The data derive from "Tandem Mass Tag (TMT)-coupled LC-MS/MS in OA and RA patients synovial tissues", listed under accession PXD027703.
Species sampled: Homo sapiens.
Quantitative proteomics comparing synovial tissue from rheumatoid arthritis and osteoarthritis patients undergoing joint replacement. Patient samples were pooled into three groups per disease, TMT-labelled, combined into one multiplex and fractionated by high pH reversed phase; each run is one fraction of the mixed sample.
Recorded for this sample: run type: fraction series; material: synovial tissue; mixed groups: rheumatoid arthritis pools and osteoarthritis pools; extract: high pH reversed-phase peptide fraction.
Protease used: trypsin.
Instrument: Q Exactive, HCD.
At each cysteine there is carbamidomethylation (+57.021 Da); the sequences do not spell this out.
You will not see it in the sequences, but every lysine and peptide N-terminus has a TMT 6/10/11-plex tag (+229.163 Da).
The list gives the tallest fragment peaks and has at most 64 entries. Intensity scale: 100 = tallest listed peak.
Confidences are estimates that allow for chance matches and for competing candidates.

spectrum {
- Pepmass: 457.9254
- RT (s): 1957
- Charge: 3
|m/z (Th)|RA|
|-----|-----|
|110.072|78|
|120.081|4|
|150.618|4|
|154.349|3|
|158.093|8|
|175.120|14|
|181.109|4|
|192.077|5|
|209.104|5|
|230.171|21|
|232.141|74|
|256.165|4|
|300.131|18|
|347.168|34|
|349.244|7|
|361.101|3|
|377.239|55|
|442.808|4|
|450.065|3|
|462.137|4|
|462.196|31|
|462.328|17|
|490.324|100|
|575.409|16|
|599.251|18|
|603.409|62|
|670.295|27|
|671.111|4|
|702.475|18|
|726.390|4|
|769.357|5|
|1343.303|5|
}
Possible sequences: {"FLIVAHDDGR": 0.99}
Modified residues: only the fixed ones | Formula: C59[13C]4H99N16[15N]O17 | Theoretical neutral mass: 1370.7509 Da | Precursor mass error: +2.5 ppm | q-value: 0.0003 | From protein: Fascin (FSCN1, Q16658) | Location: 91-100 | Organism: Homo sapiens | Measured neutral mass: 1370.754 Da
Peak annotations: y1 at 175.120 | y2 at 232.141 | y3 at 347.168 | y4 at 462.196 | y5 at 599.251 | y5^2 at 300.131 | y6 at 670.295 | y7 at 769.357 | b1 at 377.239 | b2 at 490.324 | b3 at 603.409 | b4 at 702.475 | y1-17 at 158.093 | a1 at 349.244 | a2 at 462.328 | a3 at 575.409 | internal-AH-28 at 181.109 | internal-AH at 209.104 | imm. H at 110.072 | imm. F at 120.081 | whole tag at 230.171